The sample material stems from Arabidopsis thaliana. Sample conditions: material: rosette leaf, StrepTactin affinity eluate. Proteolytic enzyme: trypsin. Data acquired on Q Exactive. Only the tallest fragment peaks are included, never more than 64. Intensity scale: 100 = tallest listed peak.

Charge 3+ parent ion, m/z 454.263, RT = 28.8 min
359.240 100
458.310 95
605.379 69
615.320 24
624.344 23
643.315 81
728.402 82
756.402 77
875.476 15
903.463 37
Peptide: ISRGDGGLFVLAR
Estimated probability: 0.90
Lower-ranked matches: none
Modifications: none; Matched intensity: 100%; Backbone bonds with an ion: 5 of 12; Organism: Arabidopsis thaliana; Measured neutral mass: 1359.767 Da; Residues whose order the peaks leave open: S2-G7, L11-R13
Peak annotations: y3 at 359.240; y4 at 458.310; a8 at 728.402; b7 at 643.315; b8 at 756.402; y5 at 605.379; b9 at 903.463; a7 at 615.320; y12++ at 624.344; a9 at 875.476